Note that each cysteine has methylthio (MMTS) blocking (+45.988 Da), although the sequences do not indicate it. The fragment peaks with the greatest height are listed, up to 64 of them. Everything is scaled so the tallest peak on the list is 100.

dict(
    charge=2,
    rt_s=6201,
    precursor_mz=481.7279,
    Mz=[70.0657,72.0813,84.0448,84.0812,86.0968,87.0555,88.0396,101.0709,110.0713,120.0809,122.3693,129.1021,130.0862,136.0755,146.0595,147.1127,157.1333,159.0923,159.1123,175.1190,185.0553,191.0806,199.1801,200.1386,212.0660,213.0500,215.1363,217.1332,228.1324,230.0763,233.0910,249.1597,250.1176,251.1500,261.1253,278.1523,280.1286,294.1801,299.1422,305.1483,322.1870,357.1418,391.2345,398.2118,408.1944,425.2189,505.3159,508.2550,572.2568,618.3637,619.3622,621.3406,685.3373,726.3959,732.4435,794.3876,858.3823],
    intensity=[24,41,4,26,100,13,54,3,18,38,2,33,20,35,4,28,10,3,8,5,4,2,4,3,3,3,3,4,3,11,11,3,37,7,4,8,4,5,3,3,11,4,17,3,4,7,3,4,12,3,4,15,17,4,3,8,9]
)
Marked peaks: 84.0812 is K-NH3 immonium | 86.0968 is L/I immonium | 87.0555 is a1 | 120.0809 is F immonium | 129.1021 is y1-H2O | 130.0862 is y1-NH3 | 136.0755 is Y immonium | 147.1127 is y1 | 250.1176 is a2 | 261.1253 is y2-NH3 | 278.1523 is y2 | 408.1944 is y3-NH3 | 425.2189 is y3 | 508.2550 is y4-CH4SO | 572.2568 is y4 | 621.3406 is y5-CH4SO | 685.3373 is y5
Peptide candidates:
1) NYLM[Oxidation]FMK 99%
PTMs: oxidation on M4
Intensity explained: 56%
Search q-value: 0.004
From protein: Mitochondrial import inner membrane translocase subunit TIM50 (TIM50, Q02776)
Species: Saccharomyces cerevisiae
Stretches of unproven order: N1-Y2

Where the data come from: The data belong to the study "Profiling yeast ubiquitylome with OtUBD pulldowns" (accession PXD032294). Species sampled: Saccharomyces cerevisiae. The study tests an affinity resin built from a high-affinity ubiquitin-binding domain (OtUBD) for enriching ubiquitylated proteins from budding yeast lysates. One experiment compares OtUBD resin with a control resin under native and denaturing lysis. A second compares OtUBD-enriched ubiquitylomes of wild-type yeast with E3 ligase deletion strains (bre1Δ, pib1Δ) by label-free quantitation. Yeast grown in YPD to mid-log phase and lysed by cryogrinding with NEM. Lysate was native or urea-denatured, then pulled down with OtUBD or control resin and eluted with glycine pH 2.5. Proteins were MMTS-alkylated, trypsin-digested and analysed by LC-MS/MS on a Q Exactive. For digestion, trypsin was used. Acquisition was done on Q Exactive.